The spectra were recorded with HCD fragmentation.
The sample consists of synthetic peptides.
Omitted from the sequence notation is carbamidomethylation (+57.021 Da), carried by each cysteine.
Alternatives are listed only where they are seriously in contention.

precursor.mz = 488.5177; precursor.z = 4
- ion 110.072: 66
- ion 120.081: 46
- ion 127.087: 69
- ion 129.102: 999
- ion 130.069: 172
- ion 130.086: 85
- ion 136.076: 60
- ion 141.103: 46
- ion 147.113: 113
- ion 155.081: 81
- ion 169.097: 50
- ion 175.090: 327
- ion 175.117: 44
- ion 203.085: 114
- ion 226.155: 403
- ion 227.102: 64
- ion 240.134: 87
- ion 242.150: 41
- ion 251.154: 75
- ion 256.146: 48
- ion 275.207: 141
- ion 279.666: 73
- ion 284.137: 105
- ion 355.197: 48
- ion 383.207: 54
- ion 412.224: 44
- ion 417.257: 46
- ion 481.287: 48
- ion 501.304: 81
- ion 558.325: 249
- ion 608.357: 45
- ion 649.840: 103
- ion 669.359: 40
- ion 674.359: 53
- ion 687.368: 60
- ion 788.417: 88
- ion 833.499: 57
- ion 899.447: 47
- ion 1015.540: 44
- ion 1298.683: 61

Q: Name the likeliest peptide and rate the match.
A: MAPKPKPWVQTEGPEKK (near certain)

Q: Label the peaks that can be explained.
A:
129.10  y1-H2O
130.09  y1-NH3
147.11  y1
175.09  a2
203.09  b2
242.15  y4-H2O++
251.15  y4++
275.21  y2
279.67  y5++
355.20  int. PEK
383.21  int. PWV
501.30  y4
558.33  y5
608.36  int. PKPWV
649.84  y11++
669.36  y6-H2O
687.37  y6
788.42  y7
899.45  y8-NH3
1015.54  y9
1298.68  y11

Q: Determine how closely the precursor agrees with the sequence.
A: The m/z calculates to 488.5172, so the error is +1.0 ppm.